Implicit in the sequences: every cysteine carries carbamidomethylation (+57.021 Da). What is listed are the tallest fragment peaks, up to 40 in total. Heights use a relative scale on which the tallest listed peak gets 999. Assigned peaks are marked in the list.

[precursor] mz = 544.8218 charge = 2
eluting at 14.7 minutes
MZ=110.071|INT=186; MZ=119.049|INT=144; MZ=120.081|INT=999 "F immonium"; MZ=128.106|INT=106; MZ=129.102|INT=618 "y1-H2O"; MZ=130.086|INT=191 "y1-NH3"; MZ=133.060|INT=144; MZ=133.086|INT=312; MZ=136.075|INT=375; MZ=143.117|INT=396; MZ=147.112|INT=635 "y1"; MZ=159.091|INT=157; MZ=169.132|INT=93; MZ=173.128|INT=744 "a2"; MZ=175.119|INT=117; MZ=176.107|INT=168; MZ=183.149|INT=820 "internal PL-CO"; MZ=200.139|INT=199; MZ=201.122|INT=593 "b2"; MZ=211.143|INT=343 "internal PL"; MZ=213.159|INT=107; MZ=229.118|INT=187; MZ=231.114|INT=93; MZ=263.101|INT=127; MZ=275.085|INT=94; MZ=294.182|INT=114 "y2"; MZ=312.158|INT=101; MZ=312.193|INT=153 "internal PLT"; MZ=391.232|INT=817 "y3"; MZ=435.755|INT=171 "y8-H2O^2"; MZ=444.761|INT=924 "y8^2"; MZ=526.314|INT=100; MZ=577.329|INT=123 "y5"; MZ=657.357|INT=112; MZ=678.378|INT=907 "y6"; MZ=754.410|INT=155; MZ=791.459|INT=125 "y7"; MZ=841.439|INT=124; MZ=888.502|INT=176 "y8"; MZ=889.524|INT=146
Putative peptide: ISPLTSVPFK
Reliability: secure
Could also be: none
Modified residues: none | Calculated mass: 1087.6277 Da | Mass error: +1.2 ppm | Share of listed intensity explained: 69% | Bond coverage: 7 of 9 | Species: Dictyostelium discoideum | Residues whose order the peaks leave open: I1-S2, S6-V7

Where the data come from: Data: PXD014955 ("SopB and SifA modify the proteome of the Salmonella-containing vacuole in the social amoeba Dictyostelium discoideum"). Organisms in this study: Dictyostelium discoideum and Salmonella enterica subsp. enterica serovar Typhimurium str. 14028S. The sample: fraction: gel slice 2. Digestion of the proteins employed trypsin. The instrument in this experiment was Q Exactive; ions were fragmented by HCD.